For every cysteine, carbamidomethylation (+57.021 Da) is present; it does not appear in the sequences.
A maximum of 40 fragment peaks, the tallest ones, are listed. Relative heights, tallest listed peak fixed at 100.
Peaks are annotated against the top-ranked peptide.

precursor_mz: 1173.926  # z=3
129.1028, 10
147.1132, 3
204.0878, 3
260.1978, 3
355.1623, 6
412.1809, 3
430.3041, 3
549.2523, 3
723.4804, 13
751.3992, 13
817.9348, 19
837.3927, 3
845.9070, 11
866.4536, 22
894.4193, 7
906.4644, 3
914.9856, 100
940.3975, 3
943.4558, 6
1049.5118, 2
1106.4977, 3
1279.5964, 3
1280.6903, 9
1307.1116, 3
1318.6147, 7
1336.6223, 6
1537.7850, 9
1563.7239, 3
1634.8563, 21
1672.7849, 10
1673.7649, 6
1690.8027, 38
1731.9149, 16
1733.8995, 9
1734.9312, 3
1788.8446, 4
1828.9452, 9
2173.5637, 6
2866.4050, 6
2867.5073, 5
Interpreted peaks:
mz,ion
147.1132,y(1)+
260.1978,y(2)+
430.3041,y(4)+
723.4804,y(7)+
1537.7850,y(15)+
1634.8563,y(16)+
817.9348,y(16)++
1731.9149,y(17)+
866.4536,y(17)++
1828.9452,y(18)+
914.9856,y(18)++
751.3992,b(7)+
1049.5118,b(11)+
1279.5964,b(13)+
1336.6223,b(14)+
1690.8027,b(17)+
845.9070,b(17)++
894.4193,b(18)++
129.1028,y(1)-H2O+
906.4644,y(18)-NH3++
355.1623,b(3)-H2O+
1318.6147,b(14)-H2O+
1672.7849,b(17)-H2O+
1673.7649,b(17)-NH3+
837.3927,b(17)-NH3++
412.1809,int(GPEQ)
549.2523,int(PPPPC)
Candidate: EDKPPLAPSGGTEGPEQPPPPCPSQTGSPPVGLIK via the M+1 peak - 90%
PTMs: only the fixed ones
Explained intensity: 85%
Backbone bonds with an ion: 12 of 34
Protein's organism: Homo sapiens
Measured neutral mass: 3518.756 Da (M+1 peak)

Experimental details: The sample comes from Homo sapiens. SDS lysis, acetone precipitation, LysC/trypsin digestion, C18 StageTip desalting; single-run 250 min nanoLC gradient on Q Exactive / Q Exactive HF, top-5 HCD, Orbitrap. Sample conditions: material: cell line; strain: IGROV1. Protein cleavage by trypsin. The spectra were recorded with HCD fragmentation.